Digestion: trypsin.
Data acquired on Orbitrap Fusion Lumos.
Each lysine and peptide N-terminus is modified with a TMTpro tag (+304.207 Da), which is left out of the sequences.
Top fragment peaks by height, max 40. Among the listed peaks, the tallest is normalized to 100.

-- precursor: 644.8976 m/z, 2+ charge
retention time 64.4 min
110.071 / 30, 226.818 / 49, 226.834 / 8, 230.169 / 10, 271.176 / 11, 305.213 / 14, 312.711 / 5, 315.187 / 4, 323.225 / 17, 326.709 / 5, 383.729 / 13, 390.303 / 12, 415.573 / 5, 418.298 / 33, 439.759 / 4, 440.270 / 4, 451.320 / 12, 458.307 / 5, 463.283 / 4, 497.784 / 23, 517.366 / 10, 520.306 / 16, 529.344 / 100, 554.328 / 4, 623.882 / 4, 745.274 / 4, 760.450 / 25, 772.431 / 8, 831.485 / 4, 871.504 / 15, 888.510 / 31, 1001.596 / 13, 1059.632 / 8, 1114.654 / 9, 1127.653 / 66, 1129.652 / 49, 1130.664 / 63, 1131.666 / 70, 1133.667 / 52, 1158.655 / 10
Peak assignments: {"y4": 458.307, "y5 +A": 529.344, "y7 +QD": 772.431, "y8 +V": 871.504, "b1 +L": 418.298, "b2 +V": 517.366, "b4 +QD": 760.450, "b5 +A": 831.485, "b6 +G": 888.510, "b7 +I": 1001.596, "y2-NH3": 271.176, "a1": 390.303, "tag ion": 305.213}
Putative IDs:
1. LVQDAGIIR (0.99)
Monoisotopic mass: 1287.7835 Da; Explained intensity: 34%; Backbone bonds with an ion: 6 of 8; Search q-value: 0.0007